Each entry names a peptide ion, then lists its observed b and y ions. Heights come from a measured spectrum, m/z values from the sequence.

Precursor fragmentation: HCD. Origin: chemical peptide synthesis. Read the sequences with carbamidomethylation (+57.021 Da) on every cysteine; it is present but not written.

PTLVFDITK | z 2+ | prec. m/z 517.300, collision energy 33
147.11,"819" = y1+
199.11,"759" = b2+
248.16,"420" = y2+
361.24,"420" = y3+
411.26,"180" = b4+
476.27,"320" = y4+
623.34,"470" = y5+
673.36,"270" = b6+
722.41,"649" = y6+
835.49,"999" = y7+
936.54,"959" = y8+

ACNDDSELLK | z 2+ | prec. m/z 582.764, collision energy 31
147.11,"180" = y1+
232.08,"400" = b2+
260.20,"150" = y2+
346.12,"10" = b3+
373.28,"110" = y3+
461.14,"20" = b4+
502.32,"50" = y4+
547.25,"240" = y9++
589.36,"170" = y5+
704.38,"160" = y6+
819.41,"230" = y7+
933.45,"999" = y8+
1093.48,"20" = y9+

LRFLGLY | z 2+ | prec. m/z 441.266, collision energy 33
182.08,"869" = y1+
270.19,"80" = b2+
295.17,"40" = y2+
417.26,"50" = b3+
530.34,"80" = b4+
587.37,"999" = b5+
700.45,"649" = b6+
768.44,"20" = y6+

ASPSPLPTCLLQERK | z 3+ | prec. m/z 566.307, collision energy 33
147.11,"20" = y1+
159.08,"90" = b2+
303.21,"40" = y2+
337.20,"10" = y5++
432.26,"30" = y3+
473.76,"30" = y7++
524.28,"30" = y8++
560.32,"110" = y4+
572.81,"999" = y9++
629.35,"130" = y10++
673.40,"100" = y5+
677.88,"509" = y11++
721.40,"230" = y12++
769.92,"80" = y13++
786.48,"50" = y6+
946.51,"50" = y7+
1047.56,"30" = y8+
1144.61,"300" = y9+
1257.70,"20" = y10+
1354.75,"10" = y11+